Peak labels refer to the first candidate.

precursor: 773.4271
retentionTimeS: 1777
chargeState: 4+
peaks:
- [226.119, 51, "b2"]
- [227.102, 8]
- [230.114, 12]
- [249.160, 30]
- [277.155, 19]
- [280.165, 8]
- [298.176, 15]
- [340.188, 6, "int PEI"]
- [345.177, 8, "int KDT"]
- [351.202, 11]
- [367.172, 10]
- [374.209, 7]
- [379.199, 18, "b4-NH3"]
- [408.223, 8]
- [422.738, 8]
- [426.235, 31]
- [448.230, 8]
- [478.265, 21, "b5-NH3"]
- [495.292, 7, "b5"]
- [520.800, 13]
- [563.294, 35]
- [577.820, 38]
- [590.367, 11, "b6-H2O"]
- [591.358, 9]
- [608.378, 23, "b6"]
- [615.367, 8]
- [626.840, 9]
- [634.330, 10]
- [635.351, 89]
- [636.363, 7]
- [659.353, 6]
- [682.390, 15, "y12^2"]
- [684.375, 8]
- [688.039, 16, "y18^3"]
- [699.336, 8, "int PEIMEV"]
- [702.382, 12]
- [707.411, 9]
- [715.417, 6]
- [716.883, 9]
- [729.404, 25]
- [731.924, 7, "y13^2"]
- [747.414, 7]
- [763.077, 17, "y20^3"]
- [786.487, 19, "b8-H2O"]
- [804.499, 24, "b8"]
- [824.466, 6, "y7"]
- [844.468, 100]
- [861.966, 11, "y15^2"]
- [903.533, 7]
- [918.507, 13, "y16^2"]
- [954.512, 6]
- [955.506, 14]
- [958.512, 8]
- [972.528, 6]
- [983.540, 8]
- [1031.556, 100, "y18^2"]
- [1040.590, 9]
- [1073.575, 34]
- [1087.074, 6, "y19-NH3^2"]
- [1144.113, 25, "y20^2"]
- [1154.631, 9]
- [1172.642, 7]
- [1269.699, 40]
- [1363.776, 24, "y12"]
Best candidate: QPAVVLPVPQPEIMEVPKAKDTVYTKGR
Assignment confidence: highly likely
Next best: nothing close
Mass error: -5.0 ppm | Bonds covered: 10 of 27 | Source protein: Beta-casein (CSN2, P05814) | Position in protein: 86-113 | Observed mass: 3089.679 Da | Order taken from the database: Q1-P2, A3-V5, P7-V8, P9-Q10, P11-E12, M14-E15, P17-D21, T22-R28

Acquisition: The sample material stems from Homo sapiens. Recorded for this sample: material: breast milk. Fragmentation was carried out by HCD.